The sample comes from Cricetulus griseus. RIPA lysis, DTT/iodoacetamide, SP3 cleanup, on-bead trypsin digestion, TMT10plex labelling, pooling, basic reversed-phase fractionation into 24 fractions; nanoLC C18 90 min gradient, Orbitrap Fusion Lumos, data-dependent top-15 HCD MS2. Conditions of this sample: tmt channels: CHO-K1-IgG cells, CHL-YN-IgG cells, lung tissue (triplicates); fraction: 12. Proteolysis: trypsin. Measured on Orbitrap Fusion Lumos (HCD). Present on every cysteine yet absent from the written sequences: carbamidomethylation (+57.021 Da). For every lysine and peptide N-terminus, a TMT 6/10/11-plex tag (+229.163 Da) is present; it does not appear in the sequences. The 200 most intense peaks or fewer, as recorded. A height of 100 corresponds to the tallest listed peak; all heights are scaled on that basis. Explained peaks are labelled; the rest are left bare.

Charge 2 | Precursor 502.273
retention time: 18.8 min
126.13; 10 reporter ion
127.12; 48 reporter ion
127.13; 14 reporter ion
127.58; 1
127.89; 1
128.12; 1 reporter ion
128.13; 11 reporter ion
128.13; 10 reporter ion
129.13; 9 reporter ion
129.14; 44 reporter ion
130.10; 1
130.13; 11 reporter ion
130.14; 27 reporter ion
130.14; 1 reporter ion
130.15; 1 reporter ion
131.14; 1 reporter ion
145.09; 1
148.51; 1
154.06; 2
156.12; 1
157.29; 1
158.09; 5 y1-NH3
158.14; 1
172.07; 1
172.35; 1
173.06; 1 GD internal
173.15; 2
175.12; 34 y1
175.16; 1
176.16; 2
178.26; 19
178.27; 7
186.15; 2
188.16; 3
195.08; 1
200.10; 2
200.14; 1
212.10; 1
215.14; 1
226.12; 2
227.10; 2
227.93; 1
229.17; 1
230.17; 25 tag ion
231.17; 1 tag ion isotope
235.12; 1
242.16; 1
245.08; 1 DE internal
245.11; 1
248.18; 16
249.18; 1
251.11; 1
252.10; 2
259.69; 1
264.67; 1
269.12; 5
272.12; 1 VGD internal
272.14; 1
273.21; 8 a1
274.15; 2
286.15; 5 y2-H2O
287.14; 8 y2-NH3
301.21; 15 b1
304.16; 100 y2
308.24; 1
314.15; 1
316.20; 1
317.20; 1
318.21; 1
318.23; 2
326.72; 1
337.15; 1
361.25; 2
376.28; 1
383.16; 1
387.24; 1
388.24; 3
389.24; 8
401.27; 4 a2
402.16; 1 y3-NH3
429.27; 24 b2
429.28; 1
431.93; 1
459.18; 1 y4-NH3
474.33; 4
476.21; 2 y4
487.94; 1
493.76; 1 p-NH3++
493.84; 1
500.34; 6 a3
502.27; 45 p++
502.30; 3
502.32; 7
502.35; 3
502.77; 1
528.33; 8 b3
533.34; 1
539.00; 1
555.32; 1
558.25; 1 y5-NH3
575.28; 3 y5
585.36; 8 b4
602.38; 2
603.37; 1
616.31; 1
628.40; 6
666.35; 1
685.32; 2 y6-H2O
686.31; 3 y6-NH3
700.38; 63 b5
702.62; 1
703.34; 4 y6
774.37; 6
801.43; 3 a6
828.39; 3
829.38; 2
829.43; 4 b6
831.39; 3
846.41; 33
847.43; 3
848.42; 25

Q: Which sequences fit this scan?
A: AQVGDER
Match confidence: confident, 99%

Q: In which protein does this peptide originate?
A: Basal cell adhesion molecule (Bcam, A0A9J7KD52), residues 109 to 115; the same sequence is also encoded elsewhere (other genes: 1).

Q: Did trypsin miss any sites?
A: Missed cleavages: none.

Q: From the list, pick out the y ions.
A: y1, y2, y4, y5 and y6.